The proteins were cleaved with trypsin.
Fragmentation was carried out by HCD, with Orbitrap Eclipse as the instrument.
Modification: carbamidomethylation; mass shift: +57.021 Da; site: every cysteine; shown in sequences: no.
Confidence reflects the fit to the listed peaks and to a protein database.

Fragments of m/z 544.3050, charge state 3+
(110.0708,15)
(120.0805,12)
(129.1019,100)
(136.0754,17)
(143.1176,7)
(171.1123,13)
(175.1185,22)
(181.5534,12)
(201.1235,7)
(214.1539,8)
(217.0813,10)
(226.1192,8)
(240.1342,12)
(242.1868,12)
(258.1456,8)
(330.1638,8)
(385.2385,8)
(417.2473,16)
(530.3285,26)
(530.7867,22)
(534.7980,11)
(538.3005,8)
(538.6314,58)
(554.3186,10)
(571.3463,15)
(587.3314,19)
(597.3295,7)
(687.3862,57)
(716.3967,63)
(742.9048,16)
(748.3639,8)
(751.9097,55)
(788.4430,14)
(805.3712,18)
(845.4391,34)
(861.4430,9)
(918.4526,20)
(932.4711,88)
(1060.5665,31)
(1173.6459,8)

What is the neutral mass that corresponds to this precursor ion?
The neutral mass is 1629.893 Da, from (m/z − 1.00728) × 3.

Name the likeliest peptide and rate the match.
KESIIKSEGELLER
Confidence: 0.99
Competing matches: none close

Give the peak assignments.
{"175.1185": "y1", "201.1235": "internal SI", "217.0813": "internal ES", "240.1342": "b2-H2O", "242.1868": "internal IK", "258.1456": "b2", "417.2473": "y3", "530.3285": "y4", "530.7867": "y9(2+)", "538.3005": "prec-H2O(3+)", "538.6314": "prec-NH3(3+)", "554.3186": "b5-NH3", "571.3463": "b5", "587.3314": "y10(2+)", "687.3862": "y12(2+)", "716.3967": "y6", "742.9048": "y13-H2O(2+)", "751.9097": "y13(2+)", "845.4391": "y7", "932.4711": "y8", "1060.5665": "y9", "1173.6459": "y10"}

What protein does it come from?
SH3 and PX domain-containing protein 2B (SH3PXD2B, A1X283), residues 526 to 539.

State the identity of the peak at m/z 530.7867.
Assignment for m/z 530.7867: y9(2+), i.e. the last 9 residues (KSEGELLER), charge 2+.